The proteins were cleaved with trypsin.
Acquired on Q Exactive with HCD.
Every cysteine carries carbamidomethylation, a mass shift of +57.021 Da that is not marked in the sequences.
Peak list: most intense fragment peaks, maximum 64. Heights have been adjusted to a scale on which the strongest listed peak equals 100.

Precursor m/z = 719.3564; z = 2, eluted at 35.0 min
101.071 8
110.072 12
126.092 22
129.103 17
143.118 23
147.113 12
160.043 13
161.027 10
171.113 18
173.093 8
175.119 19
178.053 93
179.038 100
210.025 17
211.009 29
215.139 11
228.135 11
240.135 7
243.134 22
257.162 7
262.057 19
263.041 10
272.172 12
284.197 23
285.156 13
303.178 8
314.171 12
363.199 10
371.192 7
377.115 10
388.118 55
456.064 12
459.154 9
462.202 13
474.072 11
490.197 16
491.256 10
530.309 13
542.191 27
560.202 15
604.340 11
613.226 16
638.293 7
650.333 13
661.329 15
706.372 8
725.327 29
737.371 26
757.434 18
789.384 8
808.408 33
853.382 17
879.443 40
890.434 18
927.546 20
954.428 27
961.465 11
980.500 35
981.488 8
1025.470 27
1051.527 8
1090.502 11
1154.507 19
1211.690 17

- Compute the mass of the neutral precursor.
  Computed: 1436.698 Da. Method: (m/z − 1.00728) × 2.

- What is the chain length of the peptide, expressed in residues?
  Number of residues: 14.

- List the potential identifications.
  GIIEATQSM[Oxidation]GASTR (confident)

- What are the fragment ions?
  725.327 = y7, 954.428 = y9, 1025.470 = y10, 143.118 = a2, 284.197 = b3, 1154.507 = y11, 175.119 = y1, 890.434 = y9-CH4SO, 171.113 = b2, 853.382 = y8, 661.329 = y7-CH4SO, 961.465 = y10-CH4SO, 491.256 = y5, 363.199 = y3, 101.071 = Imm-Q, 789.384 = y8-CH4SO, 638.293 = y6

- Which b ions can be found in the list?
  b2 and b3.

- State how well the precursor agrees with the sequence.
  Calc. m/z 719.3537, error +3.7 ppm.

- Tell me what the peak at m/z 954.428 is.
  The signal at m/z 954.428 corresponds to y9, namely the last 9 residues (TQSMGASTR), charge 1+.